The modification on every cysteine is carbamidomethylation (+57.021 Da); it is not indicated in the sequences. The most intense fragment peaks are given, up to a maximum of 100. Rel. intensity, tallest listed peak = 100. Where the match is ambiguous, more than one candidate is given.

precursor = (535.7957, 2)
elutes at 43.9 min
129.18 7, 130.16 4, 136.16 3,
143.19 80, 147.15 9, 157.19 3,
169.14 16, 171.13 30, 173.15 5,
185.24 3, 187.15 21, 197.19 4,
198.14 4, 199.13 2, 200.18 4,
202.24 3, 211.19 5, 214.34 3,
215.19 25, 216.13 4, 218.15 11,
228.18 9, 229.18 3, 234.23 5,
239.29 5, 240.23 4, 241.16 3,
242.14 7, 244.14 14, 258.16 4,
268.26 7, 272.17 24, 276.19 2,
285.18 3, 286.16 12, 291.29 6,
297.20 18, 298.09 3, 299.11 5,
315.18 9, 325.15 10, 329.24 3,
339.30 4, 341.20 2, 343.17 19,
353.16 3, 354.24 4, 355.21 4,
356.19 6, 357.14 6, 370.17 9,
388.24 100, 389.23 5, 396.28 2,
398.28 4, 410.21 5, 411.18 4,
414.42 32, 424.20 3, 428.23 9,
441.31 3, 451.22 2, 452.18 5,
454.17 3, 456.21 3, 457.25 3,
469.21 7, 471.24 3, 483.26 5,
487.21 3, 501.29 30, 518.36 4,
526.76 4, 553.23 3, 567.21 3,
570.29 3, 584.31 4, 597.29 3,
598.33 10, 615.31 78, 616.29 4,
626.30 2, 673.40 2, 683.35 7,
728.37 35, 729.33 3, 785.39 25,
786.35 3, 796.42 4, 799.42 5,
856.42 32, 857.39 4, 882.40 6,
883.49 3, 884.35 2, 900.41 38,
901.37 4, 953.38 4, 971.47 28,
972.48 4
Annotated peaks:
y1 147.15
a2 187.15
b2-H2O 197.19
b2 215.19
y2 234.23
a3 244.14
b3 272.17
y3 291.29
a4 315.18
b4-H2O 325.15
b4 343.17
y4-H2O 370.17
y4 388.24
y4 M+1 389.23
a5 428.23
b5 456.21
y5-H2O 483.26
y5 501.29
b6-NH3 553.23
b6 570.29
y6-H2O 597.29
y6-NH3 598.33
y6 615.31
y6 M+1 616.29
b7 683.35
y7 728.37
y7 M+1 729.33
y8 799.42
y9 856.42
y9 M+1 857.39
y10 971.47
y10 M+1 972.48
Best hit: VDGAINLPGSK, 99%
Modified residues: none
Chemical formula: C46H79N13O16
Calculated mass: 1069.5768 Da
Explained intensity: 52%
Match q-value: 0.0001
Observed mass: 1069.577 Da

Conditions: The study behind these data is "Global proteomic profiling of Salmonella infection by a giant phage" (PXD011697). This one is from Salmonella phage SPN3US. Proteolysis: trypsin. Data were collected on Orbitrap Fusion Lumos. Fragment masses are of low resolution, good to about 0.5 m/z.